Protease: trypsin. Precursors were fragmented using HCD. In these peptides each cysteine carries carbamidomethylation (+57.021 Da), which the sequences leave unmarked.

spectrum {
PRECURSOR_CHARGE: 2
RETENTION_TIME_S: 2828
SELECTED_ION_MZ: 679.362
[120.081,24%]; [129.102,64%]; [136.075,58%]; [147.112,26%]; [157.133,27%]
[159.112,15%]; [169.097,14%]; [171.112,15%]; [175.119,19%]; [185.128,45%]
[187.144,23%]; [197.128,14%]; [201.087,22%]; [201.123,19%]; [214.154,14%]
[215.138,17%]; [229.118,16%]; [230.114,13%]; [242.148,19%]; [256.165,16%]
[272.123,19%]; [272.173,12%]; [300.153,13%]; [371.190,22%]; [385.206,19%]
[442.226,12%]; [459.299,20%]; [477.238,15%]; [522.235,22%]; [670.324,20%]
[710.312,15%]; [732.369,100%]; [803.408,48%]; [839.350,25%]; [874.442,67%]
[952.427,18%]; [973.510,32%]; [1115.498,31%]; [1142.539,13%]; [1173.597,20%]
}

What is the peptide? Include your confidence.
* IAAEVAAPLSQCK	0.99

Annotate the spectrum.
y1-H2O at 129.102 | y1 at 147.112 | a2 at 157.133 | int(AP) at 169.097 | int(VA) at 171.112 | b2 at 185.128 | int(AE) at 201.087 | int(LS) at 201.123 | int(EV) at 229.118 | int(VAA) at 242.148 | b3 at 256.165 | int(AAE) at 272.123 | int(AEV) at 300.153 | int(AAEV) at 371.190 | b4 at 385.206 | y4 at 522.235 | y6 at 732.369 | y7 at 803.408 | y8 at 874.442 | y9 at 973.510 | y11 at 1173.597

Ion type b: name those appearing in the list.
b2, b3 and b4.

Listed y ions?
y1, y4, y6, y7, y8, y9 and y11.